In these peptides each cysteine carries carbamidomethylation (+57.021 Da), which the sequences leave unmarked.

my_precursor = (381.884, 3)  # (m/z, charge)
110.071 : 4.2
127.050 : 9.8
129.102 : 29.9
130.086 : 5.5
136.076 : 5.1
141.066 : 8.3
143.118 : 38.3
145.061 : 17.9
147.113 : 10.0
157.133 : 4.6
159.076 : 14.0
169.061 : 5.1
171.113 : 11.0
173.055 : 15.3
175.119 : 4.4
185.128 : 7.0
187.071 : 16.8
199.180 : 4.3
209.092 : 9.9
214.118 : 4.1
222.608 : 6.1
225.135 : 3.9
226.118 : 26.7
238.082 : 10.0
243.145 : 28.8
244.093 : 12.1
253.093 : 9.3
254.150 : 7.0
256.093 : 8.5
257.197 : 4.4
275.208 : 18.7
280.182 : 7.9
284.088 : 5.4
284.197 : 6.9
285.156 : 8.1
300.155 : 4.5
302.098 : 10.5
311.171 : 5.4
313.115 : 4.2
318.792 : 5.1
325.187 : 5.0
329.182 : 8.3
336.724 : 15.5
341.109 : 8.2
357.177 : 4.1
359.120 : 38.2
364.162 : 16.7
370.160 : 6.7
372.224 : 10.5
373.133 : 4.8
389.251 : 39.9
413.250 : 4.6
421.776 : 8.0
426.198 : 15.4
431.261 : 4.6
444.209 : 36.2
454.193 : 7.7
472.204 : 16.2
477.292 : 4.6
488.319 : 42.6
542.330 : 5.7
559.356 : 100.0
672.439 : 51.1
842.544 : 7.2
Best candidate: N[Deamidated]GEGIIAVNKK
Probability correct: 0.99
Modifications: deamidation on N1
Chemical formula: C49H86N14O17
Calculated mass: 1142.6295 Da
Bond coverage: 9 of 10
Observed mass: 1142.630 Da
Order not fixed by the main ion series: N1-G2
Matched peaks:
ion	m/z
y(1) +K	147.11
y(2) +K	275.21
y(3) +N	389.25
y(4) +V	488.32
y(5) +A	559.36
y(5)²⁺	280.18
y(6) +I	672.44
y(6)²⁺	336.72
y(8) +GI	842.54
y(8)²⁺	421.78
b(2) +N[Deamidated]G	173.06
b(3) +E	302.10
b(4) +G	359.12
b(5) +I	472.20
y(1)-H2O	129.10
y(1)-NH3	130.09
y(2)-H2O	257.20
y(3)-NH3	372.22
y(5)-NH3	542.33
y(9)-H2O²⁺	477.29
b(3)-H2O	284.09
b(4)-H2O	341.11
b(5)-H2O	454.19
a(2)	145.06
a(5)	444.21
int GI-CO	143.12
int IA-CO	157.13
int GE-CO	159.08
int GE-H2O	169.06
int GI	171.11
int IA	185.13
int GE	187.07
int VN	214.12
int NK	243.15
int GEG	244.09
int GII	284.20
int AVN	285.16
int EGI	300.16
int GEGI	357.18
int AVNK	413.25

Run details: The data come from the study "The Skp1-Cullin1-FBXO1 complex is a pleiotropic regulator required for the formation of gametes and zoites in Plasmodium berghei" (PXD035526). The sample originates from Plasmodium berghei anka. The sample: strain: ANKA; extract: anti-HA co-immunoprecipitation.